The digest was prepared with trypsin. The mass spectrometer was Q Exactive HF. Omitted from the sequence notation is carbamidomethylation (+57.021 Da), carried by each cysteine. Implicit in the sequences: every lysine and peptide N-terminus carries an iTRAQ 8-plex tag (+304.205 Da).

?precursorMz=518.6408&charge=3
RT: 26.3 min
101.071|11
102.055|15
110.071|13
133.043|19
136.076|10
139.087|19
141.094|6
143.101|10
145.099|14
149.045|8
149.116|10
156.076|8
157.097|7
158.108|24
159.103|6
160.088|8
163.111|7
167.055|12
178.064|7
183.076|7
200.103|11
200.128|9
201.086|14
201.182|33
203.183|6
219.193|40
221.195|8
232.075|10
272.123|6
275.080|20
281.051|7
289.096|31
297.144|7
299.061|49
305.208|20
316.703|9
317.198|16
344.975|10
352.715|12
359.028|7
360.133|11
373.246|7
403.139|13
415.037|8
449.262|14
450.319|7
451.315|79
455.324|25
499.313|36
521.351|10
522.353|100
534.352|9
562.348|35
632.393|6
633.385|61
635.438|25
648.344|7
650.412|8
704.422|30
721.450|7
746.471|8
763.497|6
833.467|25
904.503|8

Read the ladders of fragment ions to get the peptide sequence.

The precursor sits at m/z 518.6408 with charge 3+, so the neutral mass is 1552.901 Da.

y ions read from the C-terminal end; the starting point is water plus a proton (19.018):
y1 451.315: +432.297 = K(+304.21)
y2 522.353: +71.038 = A
y3 650.412: +128.059 = Q
y4 721.450: +71.038 = A
From the final y ion to the whole peptide (MH+): 832.46 = unidentified residues

With a proton (1.007) as the starting point, the b ladder from the N-terminus reads:
b2 449.262: +448.255 = possibly G + S, after taking off the terminal +304.21
b3 562.348: +113.086 = L/I
b4 633.385: +71.037 = A
b5 704.422: +71.037 = A
b6 833.467: +129.045 = E
b7 904.503: +71.036 = A
Step from the final b ion to the whole peptide (MH+ - H2O): 631.39 = unidentified residues

Partial sequence: [448.255]LAAEAQAK. Leu and Ile weigh the same, so both are written L.

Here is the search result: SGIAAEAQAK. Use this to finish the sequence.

(itraq8)-SG accounts for the 448.255 gap (calc. 448.259).
The whole peptide comes to 1552.903 Da, against 1552.901 measured.

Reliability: very high
Peak labels: Imm-Q (101.071), Imm-E (102.055), internal-AAE (272.123), y3-NH3++ (317.198), y4-NH3++ (352.715), b2 (449.262), y1 (451.315), y2 (522.353), a3 (534.352), b3 (562.348), b4 (633.385), y3 (650.412), b5 (704.422), y4 (721.450), b6 (833.467), b7 (904.503)